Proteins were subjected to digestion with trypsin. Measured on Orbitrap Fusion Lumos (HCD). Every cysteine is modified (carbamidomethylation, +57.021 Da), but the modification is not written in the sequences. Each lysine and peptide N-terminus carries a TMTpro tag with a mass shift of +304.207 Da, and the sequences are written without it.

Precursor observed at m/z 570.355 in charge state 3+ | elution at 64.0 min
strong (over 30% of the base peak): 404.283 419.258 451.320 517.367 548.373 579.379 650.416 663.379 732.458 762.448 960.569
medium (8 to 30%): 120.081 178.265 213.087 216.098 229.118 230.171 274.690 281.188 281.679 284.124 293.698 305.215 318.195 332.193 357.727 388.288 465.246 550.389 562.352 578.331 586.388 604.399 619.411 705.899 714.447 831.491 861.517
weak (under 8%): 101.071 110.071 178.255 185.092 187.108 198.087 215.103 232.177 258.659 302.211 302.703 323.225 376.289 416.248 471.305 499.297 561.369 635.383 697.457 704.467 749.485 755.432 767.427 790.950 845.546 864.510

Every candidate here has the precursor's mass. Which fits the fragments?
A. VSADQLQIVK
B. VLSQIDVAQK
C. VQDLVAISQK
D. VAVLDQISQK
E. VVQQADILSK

Answer: B
b and y ions that find a matching peak: 4 for A, 11 for B, 3 for C, 3 for D and 2 for E.

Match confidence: 0.99
Fragment assignments: y1 at 451.32, b4 at 732.46, b1 at 404.28, b6 at 960.57, b2 at 517.37, y3 at 650.42, y2 at 579.38, y2-NH3 at 562.35, b3 at 604.40, tag ion at 305.22, b3-H2O at 586.39, b4-H2O at 714.45, internal ID at 229.12, internal SQ at 216.10, y2-NH3 2+ at 281.68, internal DV-CO at 187.11, y5 at 864.51, a1 at 376.29, Q immonium at 101.07, y4 at 749.49, b5 at 845.55, y2-H2O at 561.37, a4 at 704.47, internal DV at 215.10, internal SQ-H2O at 198.09